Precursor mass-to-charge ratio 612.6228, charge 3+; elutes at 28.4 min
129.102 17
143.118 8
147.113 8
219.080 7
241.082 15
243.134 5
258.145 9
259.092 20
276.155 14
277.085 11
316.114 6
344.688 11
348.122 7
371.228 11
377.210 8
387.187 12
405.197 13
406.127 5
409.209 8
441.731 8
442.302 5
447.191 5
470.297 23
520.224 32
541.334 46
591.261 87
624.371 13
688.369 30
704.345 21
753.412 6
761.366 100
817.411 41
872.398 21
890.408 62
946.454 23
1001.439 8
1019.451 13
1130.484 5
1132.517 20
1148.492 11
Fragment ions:
147.113 y1 +K
276.155 y2 +E
405.197 y3 +E
520.224 y4 +D
591.261 y5 +A
704.345 y6 +L
761.366 y7 +G
890.408 y8 +E
1019.451 y9 +E
1148.492 y10 +E
371.228 b3 +KLE
470.297 b4 +V
541.334 b5 +A
688.369 b6 +M(ox)
344.688 b6++
817.411 b7 +E
409.209 b7++
946.454 b8 +E
1132.517 b10 +EG
129.102 y1-H2O
258.145 y2-H2O
387.187 y3-H2O
872.398 y8-H2O
1001.439 y9-H2O
1130.484 y10-H2O
624.371 b6-CH4SO
753.412 b7-CH4SO
442.302 a4
219.080 internal-AM(ox)
241.082 internal-EE-H2O
243.134 internal-LE
259.092 internal-EE
277.085 internal-M(ox)E
316.114 internal-EEG
348.122 internal-AM(ox)E
406.127 internal-M(ox)EE
447.191 internal-EVAM(ox)
ID: KLEVAM(ox)EEEGLADEEK (confidence 99%)
PTMs: oxidation on M6
Elemental formula: C76H126N18O32S
Monoisotopic mass: 1834.8506 Da
Error: -2.2 ppm
Matched intensity: 97%
Cleavages seen: 13 of 15
From protein: Serine/threonine-protein kinase 38-like (STK38L, Q9Y2H1)
Species: Homo sapiens
Precursor neutral mass: 1834.847 Da
Order not shown by the fragments: K1-E3

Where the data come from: The biological source of the sample is Homo sapiens. The sample: strain: A549; material: cells; treatment: TNF-alpha; extract: FLAG-TNF receptor complex pull-down, in-gel digestion; method: SILAC labelling; fraction: 5. Digestion was done with trypsin. For these spectra the fragmentation method was HCD.